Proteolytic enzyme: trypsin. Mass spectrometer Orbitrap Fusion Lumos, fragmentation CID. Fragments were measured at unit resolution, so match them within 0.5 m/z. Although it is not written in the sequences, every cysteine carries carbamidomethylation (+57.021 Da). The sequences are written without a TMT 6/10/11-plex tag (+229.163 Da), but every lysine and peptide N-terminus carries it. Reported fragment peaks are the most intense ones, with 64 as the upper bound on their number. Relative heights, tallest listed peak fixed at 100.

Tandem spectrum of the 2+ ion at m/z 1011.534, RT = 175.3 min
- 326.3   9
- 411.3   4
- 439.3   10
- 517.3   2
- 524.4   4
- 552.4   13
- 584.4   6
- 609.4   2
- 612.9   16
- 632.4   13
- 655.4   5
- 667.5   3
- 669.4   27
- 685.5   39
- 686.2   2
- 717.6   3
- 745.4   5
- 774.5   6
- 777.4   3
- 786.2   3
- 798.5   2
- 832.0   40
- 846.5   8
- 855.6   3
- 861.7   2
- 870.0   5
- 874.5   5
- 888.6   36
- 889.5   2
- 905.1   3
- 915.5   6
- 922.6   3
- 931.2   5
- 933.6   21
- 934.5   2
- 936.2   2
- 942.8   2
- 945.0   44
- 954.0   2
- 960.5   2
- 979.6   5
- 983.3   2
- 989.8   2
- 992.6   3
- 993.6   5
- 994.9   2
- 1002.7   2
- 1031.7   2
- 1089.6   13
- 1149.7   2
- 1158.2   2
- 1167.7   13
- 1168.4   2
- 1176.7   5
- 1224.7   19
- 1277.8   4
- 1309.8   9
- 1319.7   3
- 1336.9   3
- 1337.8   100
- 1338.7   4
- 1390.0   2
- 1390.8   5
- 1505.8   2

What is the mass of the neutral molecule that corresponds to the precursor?
Take the m/z, subtract 1.00728, multiply what remains by 2, and you get 2021.053 Da.

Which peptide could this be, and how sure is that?
GTEDITSPHGIPLDLLD
Estimated probability: 0.99

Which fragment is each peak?
517.3,b3
612.9,b10(2+)
632.4,b4
667.5,y6-H2O
669.4,b11(2+)
685.5,y6
745.4,b5
798.5,y7
832.0,b14(2+)
846.5,b6
855.6,y8
888.6,b15(2+)
915.5,b7-H2O
933.6,b7
934.5,b7 isotope
945.0,b16(2+)
992.6,y9
1089.6,y10
1149.7,b9-H2O
1167.7,b9
1176.7,y11
1224.7,b10
1277.8,y12
1309.8,a11
1319.7,b11-H2O
1337.8,b11
1338.7,b11 isotope
1390.8,y13
1505.8,y14

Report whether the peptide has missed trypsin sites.
No, none.

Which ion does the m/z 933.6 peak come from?
The peak at m/z 933.6 comes from b7, that is, the first 7 residues (GTEDITS), charge 1+.

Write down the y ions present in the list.
y6, y7, y8, y9, y10, y11, y12, y13 and y14.